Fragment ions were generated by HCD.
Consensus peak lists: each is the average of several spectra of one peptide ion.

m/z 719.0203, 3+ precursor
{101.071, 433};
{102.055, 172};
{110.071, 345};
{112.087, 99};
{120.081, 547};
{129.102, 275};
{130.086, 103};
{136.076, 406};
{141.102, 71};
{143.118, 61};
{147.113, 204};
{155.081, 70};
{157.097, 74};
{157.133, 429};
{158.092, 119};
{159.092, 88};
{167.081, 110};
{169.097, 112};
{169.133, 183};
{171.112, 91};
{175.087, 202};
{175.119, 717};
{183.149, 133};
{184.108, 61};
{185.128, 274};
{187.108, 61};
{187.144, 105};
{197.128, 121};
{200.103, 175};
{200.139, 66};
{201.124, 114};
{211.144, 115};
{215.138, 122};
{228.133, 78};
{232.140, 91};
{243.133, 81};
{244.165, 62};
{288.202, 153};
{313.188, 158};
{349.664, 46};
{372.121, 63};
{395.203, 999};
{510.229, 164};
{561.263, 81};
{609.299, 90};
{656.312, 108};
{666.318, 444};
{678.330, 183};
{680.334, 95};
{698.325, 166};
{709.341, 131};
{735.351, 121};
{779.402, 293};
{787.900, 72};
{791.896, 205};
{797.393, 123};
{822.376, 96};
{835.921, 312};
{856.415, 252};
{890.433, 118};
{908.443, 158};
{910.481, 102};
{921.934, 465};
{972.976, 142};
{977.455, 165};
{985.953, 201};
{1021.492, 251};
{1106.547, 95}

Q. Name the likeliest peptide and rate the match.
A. LAQMEINPGGTLELGVDYGR + a sodium ion in place of a proton (+21.982 Da) (site open)
Confidence: 0.99
Next best: n/a

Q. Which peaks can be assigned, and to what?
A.
395.203	y3
175.119	y1
921.934	y17(2+)
666.318	y6
101.071	Imm-Q
157.133	a2
136.076	Imm-Y
779.402	y7
129.102	int(GV-CO)
185.128	b2
856.415	y16(2+)
1021.492	y19(2+)
791.896	y15(2+)
678.330	y13(2+)
200.103	int(AQ)
102.055	Imm-E
977.455	y18-NH3(2+)
510.229	y4
313.188	b3
215.138	int(TL)
735.351	y14(2+)
197.128	int(TL-H2O)
158.092	y1-NH3
187.144	int(TL-CO)
112.087	Imm-R-NH3
171.112	int(LG)
232.140	y2
609.299	y5
243.133	int(EI)
228.133	int(IN)
157.097	int(GV)
155.081	int(PG)
200.139	int(IN-CO)
143.118	int(LG-CO)

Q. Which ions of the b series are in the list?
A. b2 and b3.

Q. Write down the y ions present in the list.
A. y1, y2, y3, y4, y5, y6, y7, y13, y14, y15, y16, y17 and y19.

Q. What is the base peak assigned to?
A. m/z 395.203 is y3: the last 3 residues (YGR), charge 1+.

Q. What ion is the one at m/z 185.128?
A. Assignment for m/z 185.128: b2, i.e. the first 2 residues (LA), charge 1+.